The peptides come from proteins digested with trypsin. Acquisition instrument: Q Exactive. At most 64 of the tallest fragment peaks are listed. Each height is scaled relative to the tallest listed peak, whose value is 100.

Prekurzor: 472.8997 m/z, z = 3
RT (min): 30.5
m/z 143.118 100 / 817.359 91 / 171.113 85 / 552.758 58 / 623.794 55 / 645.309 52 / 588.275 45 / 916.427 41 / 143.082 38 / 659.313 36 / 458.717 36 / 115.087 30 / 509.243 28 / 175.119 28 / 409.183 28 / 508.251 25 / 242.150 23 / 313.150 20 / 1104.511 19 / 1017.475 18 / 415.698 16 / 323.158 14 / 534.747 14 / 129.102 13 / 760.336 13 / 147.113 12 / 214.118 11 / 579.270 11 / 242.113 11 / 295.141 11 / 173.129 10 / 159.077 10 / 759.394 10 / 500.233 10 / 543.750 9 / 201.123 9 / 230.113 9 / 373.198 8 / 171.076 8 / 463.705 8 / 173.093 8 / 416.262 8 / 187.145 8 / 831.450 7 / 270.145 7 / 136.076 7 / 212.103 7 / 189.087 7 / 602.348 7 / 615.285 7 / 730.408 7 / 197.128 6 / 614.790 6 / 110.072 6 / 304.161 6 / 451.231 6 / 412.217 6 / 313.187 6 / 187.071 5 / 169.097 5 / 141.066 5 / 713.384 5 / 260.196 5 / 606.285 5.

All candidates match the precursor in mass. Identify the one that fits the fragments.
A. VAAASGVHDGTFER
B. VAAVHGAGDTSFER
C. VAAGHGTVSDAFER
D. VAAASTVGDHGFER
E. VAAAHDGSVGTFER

D fits best. b and y ions with a match: 13 for A, 8 for B, 8 for C, 21 for D and 11 for E.

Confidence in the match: 0.99
Peaks accounted for: 143.118 is a2, 817.359 is y7, 171.113 is b2, 552.758 is y10^2, 623.794 is y12^2, 645.309 is y5, 588.275 is y11^2, 916.427 is y8, 143.082 is internal AA, 659.313 is y13^2, 458.717 is y8^2, 115.087 is internal AA-CO, 509.243 is y9^2, 175.119 is y1, 409.183 is y7^2, 508.251 is y4, 242.150 is b3, 1104.511 is y10, 1017.475 is y9, 323.158 is y5^2, 760.336 is y6, 214.118 is internal AAA, 579.270 is y11-H2O^2, 173.129 is internal TV-CO, 159.077 is internal AS, 500.233 is y9-H2O^2, 543.750 is y10-H2O^2, 201.123 is internal TV, 230.113 is internal AAS, 171.076 is internal ST-H2O, 212.103 is internal AAS-H2O, 189.087 is internal ST, 615.285 is y12-NH3^2, 614.790 is y12-H2O^2, 110.072 is imm(H), 304.161 is y2, 451.231 is y3, 313.187 is b4, 141.066 is internal AS-H2O